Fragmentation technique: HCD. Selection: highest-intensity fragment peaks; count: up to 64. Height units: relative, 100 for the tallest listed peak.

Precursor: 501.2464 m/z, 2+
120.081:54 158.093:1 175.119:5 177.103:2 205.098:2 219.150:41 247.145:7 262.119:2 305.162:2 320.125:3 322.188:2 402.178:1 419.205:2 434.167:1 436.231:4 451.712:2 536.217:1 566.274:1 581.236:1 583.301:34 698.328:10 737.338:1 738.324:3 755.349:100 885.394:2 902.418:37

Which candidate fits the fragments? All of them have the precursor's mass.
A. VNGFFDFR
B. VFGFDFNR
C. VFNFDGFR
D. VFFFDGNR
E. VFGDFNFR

E (VFGDFNFR). The b and y ion matches total 4 for A, 7 for B, 6 for C, 5 for D and 9 for E.

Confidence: 99%
Assignments:
120.081 → imm(F)
158.093 → y1-NH3+
175.119 → y1+
177.103 → internal-FG-CO
205.098 → internal-FG
219.150 → a2+
247.145 → b2+
262.119 → internal-FN
305.162 → y2-NH3+
320.125 → internal-FGD
322.188 → y2+
419.205 → y3-NH3+
434.167 → internal-GDFN
436.231 → y3+
451.712 → y7++
566.274 → y4-NH3+
583.301 → y4+
698.328 → y5+
737.338 → y6-H2O+
738.324 → y6-NH3+
755.349 → y6+
885.394 → y7-NH3+
902.418 → y7+